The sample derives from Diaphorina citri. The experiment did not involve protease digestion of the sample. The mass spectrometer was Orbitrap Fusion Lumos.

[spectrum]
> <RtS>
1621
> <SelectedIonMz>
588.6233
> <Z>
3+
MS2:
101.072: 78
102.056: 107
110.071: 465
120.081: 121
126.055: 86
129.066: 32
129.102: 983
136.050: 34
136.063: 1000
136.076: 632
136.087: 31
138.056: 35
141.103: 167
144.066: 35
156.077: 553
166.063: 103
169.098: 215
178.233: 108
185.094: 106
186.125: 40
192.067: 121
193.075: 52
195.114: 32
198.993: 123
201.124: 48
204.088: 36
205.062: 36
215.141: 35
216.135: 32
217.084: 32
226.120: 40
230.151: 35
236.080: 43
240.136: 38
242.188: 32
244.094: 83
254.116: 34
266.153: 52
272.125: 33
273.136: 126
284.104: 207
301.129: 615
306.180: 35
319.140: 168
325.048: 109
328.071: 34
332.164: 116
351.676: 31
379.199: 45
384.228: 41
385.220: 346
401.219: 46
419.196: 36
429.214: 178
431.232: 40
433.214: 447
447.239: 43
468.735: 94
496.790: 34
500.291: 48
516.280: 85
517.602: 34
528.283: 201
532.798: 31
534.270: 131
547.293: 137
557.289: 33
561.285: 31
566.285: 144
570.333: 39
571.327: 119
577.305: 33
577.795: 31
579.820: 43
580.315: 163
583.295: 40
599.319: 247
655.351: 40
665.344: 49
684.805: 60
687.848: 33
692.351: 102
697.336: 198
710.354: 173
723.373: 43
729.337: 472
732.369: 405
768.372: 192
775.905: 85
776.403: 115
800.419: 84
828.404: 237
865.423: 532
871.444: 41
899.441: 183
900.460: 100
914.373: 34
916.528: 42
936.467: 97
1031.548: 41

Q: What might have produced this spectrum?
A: YHPPAYVAPAYSKYH, 99%

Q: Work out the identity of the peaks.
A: imm(H) (110.07), imm(Y) (136.08), int(PA-CO) (141.10), y1 (156.08), int(PA) (169.10), int(PP) (195.11), int(SK) (216.14), int(APA) (240.14), int(PPA) (266.15), a2 (273.14), b2 (301.13), y2 (319.14), int(PAY) (332.16), int(YSK) (379.20), int(PAYS) (419.20), int(PPAY) (429.21), int(PAYV) (431.23), y7²⁺ (433.21), y3 (447.24), y8²⁺ (468.74), int(PPAYV) (528.28), y4 (534.27), int(PAYSK) (547.29), int(PPAYVA) (599.32), y5 (697.34), int(PAYSKY) (710.35), b13²⁺ (723.37), b6 (729.34), y13²⁺ (732.37), y6 (768.37), b7 (828.40), y7 (865.42), a8 (871.44), b8 (899.44), y8 (936.47)

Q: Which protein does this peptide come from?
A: Uncharacterized protein LOC103515362 (LOC103515362, A0A1S3DBS1), residues 165 to 179.

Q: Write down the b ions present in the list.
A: b2, b6, b7, b8 and b13.

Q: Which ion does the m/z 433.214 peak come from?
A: m/z 433.214 represents y7²⁺, namely the last 7 residues (PAYSKYH), charge 2+.

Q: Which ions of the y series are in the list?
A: y1, y2, y3, y4, y5, y6, y7, y8 and y13.